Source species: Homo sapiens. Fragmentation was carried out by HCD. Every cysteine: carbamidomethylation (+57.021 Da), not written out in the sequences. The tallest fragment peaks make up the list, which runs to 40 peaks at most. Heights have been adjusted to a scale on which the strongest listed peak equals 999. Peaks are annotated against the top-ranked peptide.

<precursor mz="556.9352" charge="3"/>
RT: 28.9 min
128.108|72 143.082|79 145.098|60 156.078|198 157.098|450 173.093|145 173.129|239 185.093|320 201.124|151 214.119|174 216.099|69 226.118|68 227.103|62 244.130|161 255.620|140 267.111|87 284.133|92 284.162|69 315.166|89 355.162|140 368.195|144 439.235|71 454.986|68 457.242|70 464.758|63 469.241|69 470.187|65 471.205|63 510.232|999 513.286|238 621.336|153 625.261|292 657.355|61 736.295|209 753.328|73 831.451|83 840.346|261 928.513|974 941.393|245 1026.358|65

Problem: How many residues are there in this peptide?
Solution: 17 residues.

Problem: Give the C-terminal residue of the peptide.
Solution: Histidine, written H.

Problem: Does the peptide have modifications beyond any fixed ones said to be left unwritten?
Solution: No modifications to list.

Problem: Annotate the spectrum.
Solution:
  510.232 y4
  625.261 y5
  840.346 y7
  941.393 y8
  173.129 a2
  736.295 y6-NH3
  156.078 y1
  214.119 AAA internal
  244.130 TAA internal
  201.124 b2
  173.093 TA internal
  255.620 y4²⁺
  355.162 PEQ internal
  284.133 y2
  315.166 TAAA internal
  267.111 y2-NH3
  143.082 AA internal
  753.328 y6
  216.099 SQ internal
  284.162 b3-H2O
  226.118 TAA-H2O internal
  470.187 QDPE internal
  471.205 y8²⁺
  227.103 PE internal
  657.355 b8
  145.098 TA-CO internal

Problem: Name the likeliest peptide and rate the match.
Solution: {"VTTAAAAAATSQDPEQH": "99%"}

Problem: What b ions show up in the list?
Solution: b2 and b8.

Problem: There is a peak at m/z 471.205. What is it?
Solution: The peak at m/z 471.205 is assigned to y8²⁺, which represents the last 8 residues (TSQDPEQH), charge 2+.

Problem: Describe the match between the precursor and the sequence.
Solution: The theoretical m/z is 556.9323, which gives an error of +5.2 ppm.